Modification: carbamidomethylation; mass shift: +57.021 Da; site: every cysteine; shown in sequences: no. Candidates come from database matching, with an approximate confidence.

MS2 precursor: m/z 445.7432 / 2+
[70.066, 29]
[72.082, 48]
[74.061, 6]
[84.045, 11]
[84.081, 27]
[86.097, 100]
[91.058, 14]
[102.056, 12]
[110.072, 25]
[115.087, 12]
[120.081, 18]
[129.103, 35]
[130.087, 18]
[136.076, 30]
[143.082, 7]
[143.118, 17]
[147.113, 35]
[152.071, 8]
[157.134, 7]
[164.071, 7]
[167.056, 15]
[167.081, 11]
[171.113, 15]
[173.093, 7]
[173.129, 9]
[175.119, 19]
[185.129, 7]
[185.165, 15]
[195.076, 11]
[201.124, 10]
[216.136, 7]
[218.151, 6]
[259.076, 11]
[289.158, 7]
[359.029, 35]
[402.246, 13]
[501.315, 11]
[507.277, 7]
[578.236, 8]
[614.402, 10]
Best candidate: EM(+15.99)IVINR
Confidence: 99%
Other possibilities: none in contention
Theoretical neutral mass: 889.4691 Da
Backbone bonds with an ion: 4 of 6
Protein: Isoleucine--tRNA ligase, cytoplasmic (iars-1, Q21926)
Protein positions: 842-848
Organism: Caenorhabditis elegans
Precursor neutral mass: 889.472 Da
Stretches of unproven order: E1-M2, I5-N6
Peak identities: y(1) 175.119; y(3) 402.246; y(4) 501.315; y(5) 614.402; b(2)-H2O 259.076; a(1) 102.056; V immonium 72.082; E-H2O immonium 84.045; L/I immonium 86.097

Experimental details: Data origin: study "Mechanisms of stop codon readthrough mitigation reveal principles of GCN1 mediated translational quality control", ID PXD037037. The study covers Caenorhabditis elegans and Homo sapiens. Proteins were subjected to digestion with trypsin. Instrument: Q Exactive HF; fragmentation: HCD.